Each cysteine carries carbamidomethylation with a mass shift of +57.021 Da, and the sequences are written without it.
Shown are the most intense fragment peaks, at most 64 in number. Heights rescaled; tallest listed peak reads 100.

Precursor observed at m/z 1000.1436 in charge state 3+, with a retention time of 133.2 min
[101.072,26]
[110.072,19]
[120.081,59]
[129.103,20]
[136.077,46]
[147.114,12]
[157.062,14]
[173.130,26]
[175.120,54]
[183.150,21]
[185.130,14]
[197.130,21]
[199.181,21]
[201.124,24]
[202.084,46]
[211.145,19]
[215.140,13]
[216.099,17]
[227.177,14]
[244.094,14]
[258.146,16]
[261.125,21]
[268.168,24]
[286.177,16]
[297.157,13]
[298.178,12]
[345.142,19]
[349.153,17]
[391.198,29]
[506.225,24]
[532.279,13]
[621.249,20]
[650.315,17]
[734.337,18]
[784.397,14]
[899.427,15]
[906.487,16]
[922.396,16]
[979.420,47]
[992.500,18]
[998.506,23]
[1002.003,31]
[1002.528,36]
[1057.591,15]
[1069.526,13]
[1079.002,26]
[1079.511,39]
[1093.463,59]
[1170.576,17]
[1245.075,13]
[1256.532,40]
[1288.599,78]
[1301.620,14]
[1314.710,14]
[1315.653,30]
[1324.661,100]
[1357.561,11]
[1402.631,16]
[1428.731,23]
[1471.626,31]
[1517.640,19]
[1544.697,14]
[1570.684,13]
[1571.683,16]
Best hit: SNFSSPLFHNLAIVNTYNGGMIDDSER, 0.99
Modifications: none | Precursor error: +5.4 ppm | Matched intensity: 46% | Cleavages seen: 15 of 26 | Protein's organism: Candida albicans
Fragment ions: 110.07 [Imm-H], 120.08 [Imm-F], 136.08 [Imm-Y], 175.12 [y1], 183.15 [internal PL-CO], 185.13 [internal LA], 202.08 [b2], 211.15 [internal PL], 216.10 [internal NT], 298.18 [internal SPL], 349.15 [b3], 391.20 [y3], 506.23 [y4], 621.25 [y5], 734.34 [y6], 922.40 [y8], 979.42 [y9], 1002.00 [b18-NH3++], 1093.46 [y10], 1256.53 [y11], 1315.65 [b12], 1357.56 [y12], 1428.73 [b13], 1471.63 [y13], 1570.68 [y14], 1571.68 [y14 isotope]

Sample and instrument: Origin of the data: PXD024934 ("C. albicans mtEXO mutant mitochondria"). The sample originates from Candida albicans. Cleavage enzyme: trypsin. The spectra come from LTQ Orbitrap Elite, and fragmentation was by HCD.